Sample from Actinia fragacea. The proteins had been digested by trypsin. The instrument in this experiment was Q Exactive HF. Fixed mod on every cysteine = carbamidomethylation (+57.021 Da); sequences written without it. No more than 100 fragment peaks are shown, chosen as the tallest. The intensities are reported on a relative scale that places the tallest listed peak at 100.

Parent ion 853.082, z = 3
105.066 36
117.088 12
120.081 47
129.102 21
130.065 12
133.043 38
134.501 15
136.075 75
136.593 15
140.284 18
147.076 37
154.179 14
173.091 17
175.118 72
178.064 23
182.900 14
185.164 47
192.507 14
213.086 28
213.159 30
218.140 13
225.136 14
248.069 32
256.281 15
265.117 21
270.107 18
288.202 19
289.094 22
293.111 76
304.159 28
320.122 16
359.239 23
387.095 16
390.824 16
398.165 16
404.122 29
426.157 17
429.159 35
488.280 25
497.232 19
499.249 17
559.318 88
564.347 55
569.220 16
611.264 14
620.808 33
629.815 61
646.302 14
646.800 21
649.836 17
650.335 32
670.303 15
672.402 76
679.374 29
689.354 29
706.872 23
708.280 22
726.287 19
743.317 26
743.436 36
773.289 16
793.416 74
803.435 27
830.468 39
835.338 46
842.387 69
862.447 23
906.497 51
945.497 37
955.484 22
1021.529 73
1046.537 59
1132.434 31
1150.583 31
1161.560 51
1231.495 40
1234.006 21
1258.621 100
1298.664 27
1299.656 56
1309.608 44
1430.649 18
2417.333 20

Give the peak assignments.
175.118 [y1], 185.164 [a2], 213.159 [b2], 270.107 [int(GDP)], 288.202 [y2], 359.239 [y3], 429.159 [int(DPDT)], 488.280 [y4], 559.318 [y5], 611.264 [b6-H2O], 620.808 [y12-H2O++], 629.815 [y12++], 672.402 [y6], 726.287 [b7-NH3], 743.317 [b7], 743.436 [y7], 830.468 [y8], 842.387 [b8], 945.497 [y9], 1046.537 [y10], 1161.560 [y11], 1258.621 [y12]

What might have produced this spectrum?
LVDEDGNVIATGDPDTDSAIAEAIR (99%)

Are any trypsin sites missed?
Zero missed sites.

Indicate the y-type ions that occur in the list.
y1, y2, y3, y4, y5, y6, y7, y8, y9, y10, y11 and y12.

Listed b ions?
b2, b7 and b8.

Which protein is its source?
Band 4.1-like protein 1 (LOC116288924, A0A6P8HGD4, Actinia tenebrosa), residues 890 to 914.